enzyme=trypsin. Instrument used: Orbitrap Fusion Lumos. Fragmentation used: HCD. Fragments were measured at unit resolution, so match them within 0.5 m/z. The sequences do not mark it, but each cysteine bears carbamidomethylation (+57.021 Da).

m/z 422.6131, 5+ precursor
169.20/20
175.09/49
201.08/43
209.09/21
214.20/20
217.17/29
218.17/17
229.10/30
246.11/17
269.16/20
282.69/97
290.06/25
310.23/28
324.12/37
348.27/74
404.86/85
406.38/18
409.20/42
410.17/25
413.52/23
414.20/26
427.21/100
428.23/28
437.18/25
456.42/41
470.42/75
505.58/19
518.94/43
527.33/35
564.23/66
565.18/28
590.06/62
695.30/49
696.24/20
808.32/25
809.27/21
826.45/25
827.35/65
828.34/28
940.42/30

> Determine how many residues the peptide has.
Its length is 17 residues.

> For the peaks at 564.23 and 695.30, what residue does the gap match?
Peak-to-peak difference 131.07; matches methionine (M), residue mass 131.04.

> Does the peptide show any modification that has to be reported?
None to report.

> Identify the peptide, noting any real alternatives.
QPDLFKDIVNMLMHHDR
How sure: very high

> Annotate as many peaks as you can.
175.09 -> y1+, 290.06 -> y2+, 427.21 -> y3+, 214.20 -> y3++, 564.23 -> y4+, 282.69 -> y4++, 695.30 -> y5+, 348.27 -> y5++, 808.32 -> y6+, 404.86 -> y6++, 527.33 -> y8++, 209.09 -> b2-NH3+, 324.12 -> b3-NH3+, 437.18 -> b4-NH3+, 826.45 -> b7-H2O+, 470.42 -> y7++ or b8-H2O++, 428.23 -> y3+ M+1, 565.18 -> y4+ M+1, 696.24 -> y5+ M+1

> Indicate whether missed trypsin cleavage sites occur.
1, located after K6.